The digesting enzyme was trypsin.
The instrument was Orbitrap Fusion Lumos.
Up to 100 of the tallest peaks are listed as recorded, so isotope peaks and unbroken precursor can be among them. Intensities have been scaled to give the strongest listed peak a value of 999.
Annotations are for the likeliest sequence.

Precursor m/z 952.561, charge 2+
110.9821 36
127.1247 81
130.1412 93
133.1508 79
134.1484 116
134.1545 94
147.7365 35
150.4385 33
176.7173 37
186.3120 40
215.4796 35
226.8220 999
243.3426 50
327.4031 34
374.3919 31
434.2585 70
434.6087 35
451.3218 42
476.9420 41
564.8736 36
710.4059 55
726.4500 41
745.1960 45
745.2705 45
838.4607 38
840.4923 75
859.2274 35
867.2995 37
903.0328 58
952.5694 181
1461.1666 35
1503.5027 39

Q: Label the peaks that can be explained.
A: 451.3218 -> y1; 726.4500 -> y3; 840.4923 -> y4; 434.2585 -> b1; 710.4059 -> b3; 838.4607 -> b4; 952.5694 -> parent 2+; 127.1247 -> reporter ion; 130.1412 -> reporter ion; 133.1508 -> reporter ion; 134.1484 -> reporter ion; 134.1545 -> reporter ion

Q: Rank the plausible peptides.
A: [TMTpro]-EIYQLINQFK[TMTpro], probability 0.99

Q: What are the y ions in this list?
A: y1, y3 and y4.